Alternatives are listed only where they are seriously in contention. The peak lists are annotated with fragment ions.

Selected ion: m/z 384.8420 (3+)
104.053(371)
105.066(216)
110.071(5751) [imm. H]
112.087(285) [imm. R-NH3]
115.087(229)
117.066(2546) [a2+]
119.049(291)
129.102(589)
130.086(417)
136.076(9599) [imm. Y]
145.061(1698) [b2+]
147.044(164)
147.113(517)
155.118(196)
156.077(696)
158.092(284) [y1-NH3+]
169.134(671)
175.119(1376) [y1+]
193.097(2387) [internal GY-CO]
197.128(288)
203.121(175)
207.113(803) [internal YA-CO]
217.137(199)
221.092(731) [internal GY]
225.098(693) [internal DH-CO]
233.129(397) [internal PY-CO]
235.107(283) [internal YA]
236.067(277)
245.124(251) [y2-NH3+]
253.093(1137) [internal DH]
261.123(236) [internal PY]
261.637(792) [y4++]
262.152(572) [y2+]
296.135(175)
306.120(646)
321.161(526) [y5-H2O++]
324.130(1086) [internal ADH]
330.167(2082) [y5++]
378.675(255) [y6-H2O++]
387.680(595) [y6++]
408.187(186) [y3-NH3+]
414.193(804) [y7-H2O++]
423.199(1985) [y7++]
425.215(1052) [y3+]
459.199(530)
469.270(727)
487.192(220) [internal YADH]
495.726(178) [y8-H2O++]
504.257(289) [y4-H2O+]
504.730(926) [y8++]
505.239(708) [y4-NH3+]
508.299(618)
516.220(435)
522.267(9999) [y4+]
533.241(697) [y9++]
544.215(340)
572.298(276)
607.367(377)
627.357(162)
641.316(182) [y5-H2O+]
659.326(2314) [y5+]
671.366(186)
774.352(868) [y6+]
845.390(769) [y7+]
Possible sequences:
1. SGYADHPYSR [0.99]
Modified residues: none | Elemental formula: C50H69N15O17 | Calculated mass: 1151.4996 Da | Cleavages seen: 9 of 9 | Precursor neutral mass: 1151.504 Da | Specificity: one end was not made by the enzyme

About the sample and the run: Proteolytic enzyme: trypsin. For these spectra the fragmentation method was HCD.